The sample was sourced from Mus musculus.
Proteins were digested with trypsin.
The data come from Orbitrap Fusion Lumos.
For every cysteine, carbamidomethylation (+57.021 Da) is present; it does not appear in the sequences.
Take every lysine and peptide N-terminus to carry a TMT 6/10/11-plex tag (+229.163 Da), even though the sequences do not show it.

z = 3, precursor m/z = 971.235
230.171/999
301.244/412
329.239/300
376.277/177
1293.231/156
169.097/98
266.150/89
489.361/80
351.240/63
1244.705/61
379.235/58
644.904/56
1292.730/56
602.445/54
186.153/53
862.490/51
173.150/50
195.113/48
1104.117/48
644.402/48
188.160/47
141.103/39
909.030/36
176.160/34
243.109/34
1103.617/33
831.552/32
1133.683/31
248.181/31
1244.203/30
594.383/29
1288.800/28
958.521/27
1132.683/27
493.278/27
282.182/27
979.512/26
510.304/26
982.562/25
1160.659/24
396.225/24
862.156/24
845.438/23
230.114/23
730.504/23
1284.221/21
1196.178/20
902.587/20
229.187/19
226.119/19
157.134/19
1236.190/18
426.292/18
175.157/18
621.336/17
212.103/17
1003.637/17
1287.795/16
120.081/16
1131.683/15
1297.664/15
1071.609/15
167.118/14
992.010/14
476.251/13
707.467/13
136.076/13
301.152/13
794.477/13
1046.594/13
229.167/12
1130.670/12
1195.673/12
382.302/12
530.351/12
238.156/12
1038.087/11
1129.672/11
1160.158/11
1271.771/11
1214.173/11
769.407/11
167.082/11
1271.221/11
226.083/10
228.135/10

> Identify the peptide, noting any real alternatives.
VPPAINQFTQALDRQTATQLLK (confidence 99%)

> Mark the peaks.
  120.081 Imm-F
  230.171 intact tag
  266.150 internal PPA
  282.182 internal PAI
  301.152 internal TQA
  301.244 a(1)
  329.239 b(1)
  376.277 y(1)
  379.235 internal PPAI
  396.225 internal PAIN
  426.292 b(2)
  489.361 y(2)
  493.278 internal PPAIN
  594.383 b(4)
  602.445 y(3)
  621.336 internal PPAINQ
  644.402 y(9)^2
  644.904 y(9)^2+i
  707.467 b(5)
  730.504 y(4)
  831.552 y(5)
  902.587 y(6)
  1003.637 y(7)
  1287.795 y(9)